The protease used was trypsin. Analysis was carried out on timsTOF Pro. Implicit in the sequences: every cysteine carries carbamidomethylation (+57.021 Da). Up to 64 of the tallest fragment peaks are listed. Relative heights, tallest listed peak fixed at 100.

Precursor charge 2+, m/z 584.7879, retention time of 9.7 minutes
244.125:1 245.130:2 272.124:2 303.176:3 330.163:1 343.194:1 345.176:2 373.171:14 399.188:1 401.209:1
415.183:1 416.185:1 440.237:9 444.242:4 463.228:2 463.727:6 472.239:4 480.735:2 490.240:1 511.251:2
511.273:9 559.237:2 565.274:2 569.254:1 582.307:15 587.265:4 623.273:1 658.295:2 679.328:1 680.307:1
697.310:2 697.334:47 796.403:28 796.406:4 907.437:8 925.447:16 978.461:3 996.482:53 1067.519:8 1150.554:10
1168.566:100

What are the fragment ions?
{"b3": 244.125, "internal AAE": 272.124, "y2": 303.176, "a4": 345.176, "b4": 373.171, "internal AEVD": 415.183, "y3": 440.237, "a5": 444.242, "y8++": 463.228, "b5": 472.239, "y4": 511.273, "b6-H2O": 569.254, "y5": 582.307, "b6": 587.265, "b7": 658.295, "y6-H2O": 679.328, "y6-NH3": 680.307, "y6": 697.334, "y7": 796.406, "y8-H2O": 907.437, "y8": 925.447, "y9-H2O": 978.461, "y9": 996.482, "y10": 1067.519, "p": 1168.566}

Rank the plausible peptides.
TAAEVDAAHQR
Probability correct: 99%